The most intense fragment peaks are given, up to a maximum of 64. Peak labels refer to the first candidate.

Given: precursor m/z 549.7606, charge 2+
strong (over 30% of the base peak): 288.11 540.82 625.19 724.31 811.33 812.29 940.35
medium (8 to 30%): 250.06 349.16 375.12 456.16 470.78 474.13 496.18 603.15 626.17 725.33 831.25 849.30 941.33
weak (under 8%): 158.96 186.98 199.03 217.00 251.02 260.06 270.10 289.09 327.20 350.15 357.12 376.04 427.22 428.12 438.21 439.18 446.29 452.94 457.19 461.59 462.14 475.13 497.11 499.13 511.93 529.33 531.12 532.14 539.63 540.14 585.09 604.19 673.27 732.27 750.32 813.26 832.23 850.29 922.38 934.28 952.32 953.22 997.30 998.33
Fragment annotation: 250.06 y2; 349.16 y3; 496.18 y4; 625.19 y5; 724.31 y6; 811.33 y7; 940.35 y8; 470.78 y8^2; 997.30 y9; 499.13 y9^2; 158.96 b2; 288.11 b3; 375.12 b4; 474.13 b5; 603.15 b6; 750.32 b7; 849.30 b8; 952.32 b9; 922.38 y8-18; 270.10 b3-18; 357.12 b4-18; 456.16 b5-18; 585.09 b6-18; 732.27 b7-18; 831.25 b8-18; 934.28 b9-18; 260.06 a3; 540.82 p-18^2; 350.15 y3+i; 376.04 b4+i; 457.19 b5-18+i; 475.13 b5+i; 497.11 y4+i; 604.19 b6+i; 626.17 y5+i; 725.33 y6+i; 812.29 y7+i; 832.23 b8-18+i; 850.29 b8+i; 941.33 y8+i; 953.22 b9+i
Proposed sequence: TGESVEFVCK
Match confidence: near certain, 99%
Runners-up: n/a
Formula: C47H75N11O17S
Monoisotopic mass: 1097.5063 Da
Precursor error: +0.3 ppm
Intensity explained: 91%
Bond coverage: 9 of 9
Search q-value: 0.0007
Observed mass: 1097.507 Da

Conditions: Sample origin: Homo sapiens. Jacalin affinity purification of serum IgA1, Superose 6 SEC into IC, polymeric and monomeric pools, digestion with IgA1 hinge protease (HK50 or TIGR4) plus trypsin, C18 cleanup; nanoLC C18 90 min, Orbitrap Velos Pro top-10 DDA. Recorded for this sample: material: blood serum; extract: polymeric IgA1 fraction. Protease: trypsin. Instrument for these spectra: LTQ Orbitrap Velos. The fragment scans are low resolution (about ±0.5 m/z).